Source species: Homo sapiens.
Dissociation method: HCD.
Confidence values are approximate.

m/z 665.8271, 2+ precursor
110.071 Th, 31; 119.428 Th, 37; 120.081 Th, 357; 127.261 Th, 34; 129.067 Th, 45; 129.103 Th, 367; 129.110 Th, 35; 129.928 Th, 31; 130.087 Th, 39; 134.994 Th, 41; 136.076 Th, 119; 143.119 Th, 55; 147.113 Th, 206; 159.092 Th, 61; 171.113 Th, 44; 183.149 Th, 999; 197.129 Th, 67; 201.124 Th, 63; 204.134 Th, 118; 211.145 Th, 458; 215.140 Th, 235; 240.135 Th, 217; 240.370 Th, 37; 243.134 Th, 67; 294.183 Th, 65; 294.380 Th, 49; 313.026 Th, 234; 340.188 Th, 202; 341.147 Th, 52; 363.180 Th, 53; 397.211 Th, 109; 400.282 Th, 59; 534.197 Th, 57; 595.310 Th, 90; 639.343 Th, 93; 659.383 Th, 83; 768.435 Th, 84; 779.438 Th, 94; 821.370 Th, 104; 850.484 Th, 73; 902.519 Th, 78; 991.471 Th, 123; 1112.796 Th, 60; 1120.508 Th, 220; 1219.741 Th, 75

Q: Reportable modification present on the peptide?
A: Yes: oxidation on M8.

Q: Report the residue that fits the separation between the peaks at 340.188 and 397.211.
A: The gap equals 57.023 and corresponds to glycine (G), which has a residue mass of 57.021.

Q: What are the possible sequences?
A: PIEGLEFM[Oxidation]GHGK (prob. 99%)

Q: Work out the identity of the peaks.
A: 110.07 (immonium H), 120.08 (immonium F), 129.10 (y1-H2O), 130.09 (y1-NH3), 143.12 (int GL-CO), 147.11 (y1), 171.11 (int GL), 183.15 (a2), 204.13 (y2), 211.15 (b2), 215.14 (int IE-CO), 243.13 (int IE), 340.19 (b3), 397.21 (b4), 639.34 (b6), 821.37 (y7), 991.47 (y9), 1120.51 (y10)

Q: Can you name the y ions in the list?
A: y1, y2, y7, y9 and y10.

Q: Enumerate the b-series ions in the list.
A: b2, b3, b4 and b6.